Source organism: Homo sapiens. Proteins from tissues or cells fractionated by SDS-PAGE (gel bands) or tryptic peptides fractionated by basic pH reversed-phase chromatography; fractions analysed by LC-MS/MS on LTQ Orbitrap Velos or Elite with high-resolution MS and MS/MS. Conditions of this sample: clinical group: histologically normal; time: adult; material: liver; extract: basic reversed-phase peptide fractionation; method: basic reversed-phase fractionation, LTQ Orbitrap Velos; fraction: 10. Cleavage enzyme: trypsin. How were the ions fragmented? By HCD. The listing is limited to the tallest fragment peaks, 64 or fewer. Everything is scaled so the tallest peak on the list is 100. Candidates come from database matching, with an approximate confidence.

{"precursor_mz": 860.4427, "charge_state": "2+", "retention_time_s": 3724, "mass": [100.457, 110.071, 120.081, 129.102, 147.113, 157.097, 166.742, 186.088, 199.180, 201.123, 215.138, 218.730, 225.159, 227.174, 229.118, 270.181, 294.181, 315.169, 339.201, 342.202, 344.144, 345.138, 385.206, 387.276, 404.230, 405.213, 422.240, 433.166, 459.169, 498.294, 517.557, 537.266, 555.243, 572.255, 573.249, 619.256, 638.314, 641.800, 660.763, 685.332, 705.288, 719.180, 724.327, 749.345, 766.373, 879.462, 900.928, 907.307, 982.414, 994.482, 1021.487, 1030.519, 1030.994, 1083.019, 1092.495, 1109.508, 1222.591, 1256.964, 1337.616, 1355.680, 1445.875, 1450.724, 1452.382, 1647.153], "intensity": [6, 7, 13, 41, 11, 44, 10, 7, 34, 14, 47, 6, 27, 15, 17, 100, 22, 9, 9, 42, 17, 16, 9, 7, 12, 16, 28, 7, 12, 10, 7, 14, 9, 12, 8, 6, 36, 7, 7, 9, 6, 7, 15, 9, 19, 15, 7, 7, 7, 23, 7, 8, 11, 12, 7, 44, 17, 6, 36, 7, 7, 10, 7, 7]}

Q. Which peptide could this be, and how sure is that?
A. GVLLDIDDLQTN[Deamidated]QFK (firm, 99%)

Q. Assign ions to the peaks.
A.
120.08: imm. F
129.10: a2
147.11: y1
157.10: b2
199.18: int LL-CO
201.12: int LD-CO
227.17: int LL
229.12: int LD
270.18: b3
294.18: y2
342.20: int LLD
344.14: int DID
345.14: int QTN[Deamidated]
404.23: y3-H2O
405.21: y3-NH3
422.24: y3
459.17: int DIDD
498.29: b5
537.27: y4
638.31: y5
749.35: y6-NH3
766.37: y6
879.46: y7
994.48: y8
1109.51: y9
1222.59: y10
1337.62: y11

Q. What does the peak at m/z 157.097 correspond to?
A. The peak at m/z 157.097 is the ion b2, which here means the first 2 residues (GV), charge 1+.

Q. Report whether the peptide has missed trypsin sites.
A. It has none.